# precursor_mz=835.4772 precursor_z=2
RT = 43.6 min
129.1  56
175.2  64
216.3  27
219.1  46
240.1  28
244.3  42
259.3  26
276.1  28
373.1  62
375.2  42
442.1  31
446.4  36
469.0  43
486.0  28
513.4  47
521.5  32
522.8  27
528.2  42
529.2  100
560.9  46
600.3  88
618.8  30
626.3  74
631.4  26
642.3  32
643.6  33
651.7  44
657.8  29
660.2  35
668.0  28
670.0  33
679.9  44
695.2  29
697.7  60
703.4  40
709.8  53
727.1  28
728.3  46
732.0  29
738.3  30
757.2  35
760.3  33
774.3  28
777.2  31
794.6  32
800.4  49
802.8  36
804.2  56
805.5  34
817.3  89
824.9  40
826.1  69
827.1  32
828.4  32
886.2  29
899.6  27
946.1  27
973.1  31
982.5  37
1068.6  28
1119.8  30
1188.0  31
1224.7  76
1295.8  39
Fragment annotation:
- 175.2: y1
- 529.2: y4
- 626.3: y5
- 982.5: y8
- 1224.7: y10
- 1295.8: y11
- 375.2: b3
- 446.4: b4
- 817.3: b7
- 219.1: a2
- 826.1: precursor-H2O++
Candidate: VFQANQENLPILKR
Certainty: 0.99
Runners-up: none in contention
PTMs: none
Molecular formula: C75H124N22O21
Theoretical neutral mass: 1668.9311 Da
Precursor mass error: +5.2 ppm
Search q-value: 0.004
Measured neutral mass: 1668.940 Da

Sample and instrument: The sample was sourced from Sus scrofa domesticus. The study asks which proteins in seminal plasma extracellular vesicles relate to sperm motility in boars. Eight Duroc boars were split into high and low sperm motility groups (four each), and vesicle proteomes were compared by label-free LC-MS/MS alongside whole-transcriptome sequencing. Extracellular vesicles isolated by differential ultracentrifugation and 0.22 µm filtration; lysed in 8 M urea, trypsin digested; nano-LC C18 75 min gradient on UltiMate 3000 coupled to Orbitrap Fusion Lumos, positive mode, data-dependent acquisition. Conditions of this sample: strain: Duroc; material: seminal plasma extracellular vesicles; method: nano-LC C18, Orbitrap Fusion Lumos, positive mode, data-dependent acquisition. Digested with trypsin. For these spectra the fragmentation method was HCD. Low-resolution MS/MS; allow 0.5 m/z on fragment masses.